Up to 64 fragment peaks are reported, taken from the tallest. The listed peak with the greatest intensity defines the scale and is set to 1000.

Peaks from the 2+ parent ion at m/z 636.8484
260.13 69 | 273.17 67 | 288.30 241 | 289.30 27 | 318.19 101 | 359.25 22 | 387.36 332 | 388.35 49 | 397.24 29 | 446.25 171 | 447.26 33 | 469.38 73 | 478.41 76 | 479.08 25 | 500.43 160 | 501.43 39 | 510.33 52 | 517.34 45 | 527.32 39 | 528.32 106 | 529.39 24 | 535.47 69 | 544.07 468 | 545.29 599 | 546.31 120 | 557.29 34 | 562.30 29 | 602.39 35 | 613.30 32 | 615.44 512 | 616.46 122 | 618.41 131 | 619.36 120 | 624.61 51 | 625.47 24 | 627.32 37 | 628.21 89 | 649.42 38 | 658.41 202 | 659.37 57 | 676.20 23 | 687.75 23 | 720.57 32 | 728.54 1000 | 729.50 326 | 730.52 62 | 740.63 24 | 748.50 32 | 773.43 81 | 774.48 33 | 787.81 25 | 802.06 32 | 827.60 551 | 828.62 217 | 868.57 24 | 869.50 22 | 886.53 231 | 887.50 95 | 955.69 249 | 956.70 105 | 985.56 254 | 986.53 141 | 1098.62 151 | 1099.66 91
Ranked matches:
#1 DAMQVLDIVIR | firm, 99%
Modified residues: none
Calculated monoisotopic mass: 1271.6908 Da
Precursor mass error: -6.7 ppm
Share of listed intensity explained: 85%
Backbone bonds with an ion: 9 of 10
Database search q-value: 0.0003
Measured neutral mass: 1271.682 Da
Order taken from the database: D1-A2
Peaks accounted for:
728.54 y6
545.29 b5
827.60 y7
615.44 y5
544.07 y9(2+)
387.36 y3
729.50 y6 M+1
985.56 b9
955.69 y8
288.30 y2
886.53 b8
828.62 y7 M+1
658.41 b6
446.25 b4
500.43 y4
1098.62 b10
986.53 b9 M+1
616.46 y5 M+1
546.31 b5 M+1
528.32 b5-NH3
956.70 y8 M+1
318.19 b3
887.50 b8 M+1
1099.66 b10 M+1
628.21 p-H2O(2+)
773.43 b7
478.41 y8(2+)
659.37 b6 M+1
388.35 y3 M+1
517.34 a5
501.43 y4 M+1
527.32 b5-H2O
447.26 b4 M+1
774.48 b7 M+1
868.57 b8-H2O
529.39 b5-NH3 M+1

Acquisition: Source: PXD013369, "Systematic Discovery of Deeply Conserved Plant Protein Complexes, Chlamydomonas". The sample comes from Chlamydomonas reinhardtii. Recorded for this sample: run type: fraction series; strain: UTEX 2337 (cell wall-less); material: whole cells; extract: nuclear extract (CelLytic PN kit); method: size exclusion fractionation (BioSep-SEC-s4000), Orbitrap Fusion; fraction: 34. Protease: trypsin. Fragments were measured at unit resolution, so match them within 0.5 m/z.